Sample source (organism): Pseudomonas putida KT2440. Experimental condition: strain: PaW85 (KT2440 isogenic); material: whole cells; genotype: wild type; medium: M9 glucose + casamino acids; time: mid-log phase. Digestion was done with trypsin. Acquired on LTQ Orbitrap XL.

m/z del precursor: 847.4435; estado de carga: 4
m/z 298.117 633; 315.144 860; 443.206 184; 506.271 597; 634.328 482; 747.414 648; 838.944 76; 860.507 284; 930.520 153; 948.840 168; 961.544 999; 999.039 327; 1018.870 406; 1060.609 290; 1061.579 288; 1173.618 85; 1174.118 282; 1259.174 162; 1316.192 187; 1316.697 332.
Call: WQQVNVDGLSYVHGDALSIDKVTLLQPYAR at M+1
Confidence in the match: fairly confident
Elemental formula: C153H237N41O46
Theoretical neutral mass: 3384.7466 Da
Backbone bonds with an ion: 13 of 29
Observed mass: 3385.745 Da (M+1 peak)
Residues the ladder does not order: W1-Q2, N5-V6, D7-L9, S10-V12, G14-K21, P27-R30
Peak labels:
506.271  y4
634.328  y5
747.414  y6
860.507  y7
961.544  y8
1060.609  y9
930.520  y17++
999.039  y18++
1173.618  y21++
1316.192  y24++
948.840  y26+++
315.144  b2
443.206  b3
298.117  b2-NH3
1174.118  y21++ isotope
1316.697  y24++ isotope